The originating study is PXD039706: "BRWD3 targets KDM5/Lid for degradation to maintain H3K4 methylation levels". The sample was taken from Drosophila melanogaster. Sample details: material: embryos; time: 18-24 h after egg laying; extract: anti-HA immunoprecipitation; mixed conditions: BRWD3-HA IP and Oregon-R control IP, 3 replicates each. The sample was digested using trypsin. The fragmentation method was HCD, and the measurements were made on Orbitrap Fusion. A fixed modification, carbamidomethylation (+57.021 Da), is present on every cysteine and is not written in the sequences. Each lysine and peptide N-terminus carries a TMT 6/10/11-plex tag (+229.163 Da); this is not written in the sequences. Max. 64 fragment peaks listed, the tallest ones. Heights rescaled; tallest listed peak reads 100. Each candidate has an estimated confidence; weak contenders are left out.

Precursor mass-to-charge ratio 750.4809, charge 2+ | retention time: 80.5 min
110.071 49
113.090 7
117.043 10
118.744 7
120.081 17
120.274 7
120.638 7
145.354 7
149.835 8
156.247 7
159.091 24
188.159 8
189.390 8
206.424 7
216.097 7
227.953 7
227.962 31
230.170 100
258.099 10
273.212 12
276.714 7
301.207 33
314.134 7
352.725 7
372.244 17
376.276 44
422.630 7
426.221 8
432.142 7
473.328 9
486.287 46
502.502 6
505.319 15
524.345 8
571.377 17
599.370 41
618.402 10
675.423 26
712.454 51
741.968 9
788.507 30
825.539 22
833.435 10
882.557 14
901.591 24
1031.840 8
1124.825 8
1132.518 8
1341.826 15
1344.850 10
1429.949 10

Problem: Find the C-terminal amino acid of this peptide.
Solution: Lysine, K.

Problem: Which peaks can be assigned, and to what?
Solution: 230.170 -> whole tag | 712.454 -> b5 | 486.287 -> b3 | 376.276 -> y1 | 599.370 -> b4 | 301.207 -> b1 | 788.507 -> y5 | 675.423 -> y4 | 901.591 -> y6 | 825.539 -> b6 | 571.377 -> a4 | 372.244 -> b2 | 505.319 -> y2 | 882.557 -> b7 | 273.212 -> a1 | 618.402 -> y3 | 741.968 -> parent-NH3^2

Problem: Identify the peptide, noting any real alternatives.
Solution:
1. AANILLGLEK (99%)

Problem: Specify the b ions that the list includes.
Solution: b1, b2, b3, b4, b5, b6 and b7.

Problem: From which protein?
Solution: Nucleosomal histone kinase 1 (ball, Q7KRY6), residues 186 to 195.

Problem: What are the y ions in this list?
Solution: y1, y2, y3, y4, y5 and y6.

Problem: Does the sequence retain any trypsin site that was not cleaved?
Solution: No, none.